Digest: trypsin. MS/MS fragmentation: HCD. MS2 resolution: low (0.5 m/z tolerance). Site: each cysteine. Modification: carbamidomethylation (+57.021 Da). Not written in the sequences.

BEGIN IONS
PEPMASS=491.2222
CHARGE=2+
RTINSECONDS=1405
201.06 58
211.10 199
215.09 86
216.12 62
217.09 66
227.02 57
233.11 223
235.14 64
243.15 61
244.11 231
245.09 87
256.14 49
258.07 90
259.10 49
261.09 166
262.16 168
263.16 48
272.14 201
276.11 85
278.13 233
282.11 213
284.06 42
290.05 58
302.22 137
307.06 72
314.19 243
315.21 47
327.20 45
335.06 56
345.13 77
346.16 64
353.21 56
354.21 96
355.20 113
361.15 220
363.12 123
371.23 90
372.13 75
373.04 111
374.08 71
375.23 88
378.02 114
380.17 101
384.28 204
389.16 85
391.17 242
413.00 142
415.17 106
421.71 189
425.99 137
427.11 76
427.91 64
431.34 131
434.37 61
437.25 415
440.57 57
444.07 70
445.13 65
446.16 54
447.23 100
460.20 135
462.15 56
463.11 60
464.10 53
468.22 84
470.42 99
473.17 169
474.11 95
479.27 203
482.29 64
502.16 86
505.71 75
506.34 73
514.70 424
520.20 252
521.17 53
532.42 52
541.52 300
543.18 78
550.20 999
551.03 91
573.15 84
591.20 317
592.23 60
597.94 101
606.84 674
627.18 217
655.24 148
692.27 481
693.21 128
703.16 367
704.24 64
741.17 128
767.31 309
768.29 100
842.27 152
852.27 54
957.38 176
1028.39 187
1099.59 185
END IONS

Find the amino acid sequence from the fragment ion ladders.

The 2+ precursor at m/z 491.2222 corresponds to a neutral mass of 980.430 Da.

y ladder, starting at 19.018 for water plus a proton, read from the C-terminus:
y2 278.13: +259.11 = a gap consistent with C(+57.02) + V, or K/Q + M
y3 391.17: +113.04 = L/I
y4 520.20: +129.03 = E
y5 591.20: +71.00 = A
y6 692.27: +101.07 = T
y7 852.27: +160.00 = C(+57.02)
Remaining mass between the last y ion and MH+: 129.17 = E

Start at 1.007 (a proton) and follow the b series from the N-terminus:
b2 290.05: +289.04 = a gap consistent with C(+57.02) + E
b4 462.15: +172.10 = a gap consistent with A + T, or D + G
b6 704.24: +242.09 = a gap consistent with E + L/I, or K/Q + N
Step from the final b ion to the whole peptide (MH+ - H2O): 259.19 = a gap consistent with C(+57.02) + V, or K/Q + M

Putting the steps together: ECTAEL<gap 259.11>. This is not a full sequence. L = Leu or Ile.

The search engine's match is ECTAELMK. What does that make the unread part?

259.11: MK, 259.135 by calculation
The whole peptide comes to 980.431 Da, against 980.430 measured.

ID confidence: 99%
Annotation:
261.09 y2-NH3 or y4++
278.13 y2
290.05 b2
363.12 a3
373.04 b3-H2O
391.17 y3
444.07 b4-H2O
462.15 b4
482.29 precursor-H2O++
502.16 y4-H2O
520.20 y4
521.17 y4 isotope
573.15 b5-H2O
591.20 y5
592.23 y5 isotope
692.27 y6
693.21 y6 isotope
704.24 b6
852.27 y7